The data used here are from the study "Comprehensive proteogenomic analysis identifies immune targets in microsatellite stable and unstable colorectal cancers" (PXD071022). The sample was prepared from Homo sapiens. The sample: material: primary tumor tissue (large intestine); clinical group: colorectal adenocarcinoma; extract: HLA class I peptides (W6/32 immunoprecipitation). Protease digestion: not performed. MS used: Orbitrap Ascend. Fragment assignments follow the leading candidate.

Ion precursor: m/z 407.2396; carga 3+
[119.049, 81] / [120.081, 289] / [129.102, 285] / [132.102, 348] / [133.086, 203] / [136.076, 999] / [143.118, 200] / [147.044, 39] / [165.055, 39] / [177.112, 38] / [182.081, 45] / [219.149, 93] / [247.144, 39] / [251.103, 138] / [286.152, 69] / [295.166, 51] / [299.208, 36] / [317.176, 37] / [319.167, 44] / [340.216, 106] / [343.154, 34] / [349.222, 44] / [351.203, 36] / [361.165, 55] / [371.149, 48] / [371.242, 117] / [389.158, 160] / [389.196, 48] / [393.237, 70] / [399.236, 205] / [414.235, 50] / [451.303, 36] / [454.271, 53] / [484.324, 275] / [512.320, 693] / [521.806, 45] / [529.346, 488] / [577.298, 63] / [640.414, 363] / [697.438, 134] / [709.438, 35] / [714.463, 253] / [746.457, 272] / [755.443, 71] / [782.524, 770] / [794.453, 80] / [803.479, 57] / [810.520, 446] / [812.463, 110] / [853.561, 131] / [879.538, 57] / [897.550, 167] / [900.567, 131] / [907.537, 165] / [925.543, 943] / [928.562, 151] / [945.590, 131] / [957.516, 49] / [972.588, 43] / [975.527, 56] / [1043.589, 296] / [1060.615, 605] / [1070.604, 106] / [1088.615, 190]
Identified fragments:
y1 +L	132.102
y2 +Y	295.166
b2 +RE	286.152
b3 +I	399.236
b4 +L	512.320
b5 +K	640.414
b6 +G	697.438
b6++	349.222
b7 +L	810.520
b8 +D	925.543
b9 +Y	1088.615
b6-H2O++	340.216
b8-H2O	907.537
b8-H2O++	454.271
b9-H2O	1070.604
a3	371.242
a4	484.324
a7	782.524
a8	897.550
a9	1060.615
internal-LKG	299.208
internal-KGLD	414.235
immonium Y	136.076
Peptide candidates:
- REILKGLDYL [0.99]
PTMs: none | Monoisotopic mass: 1218.6972 Da | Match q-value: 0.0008 | Precursor neutral mass: 1218.697 Da | Order not shown by the fragments: R1-E2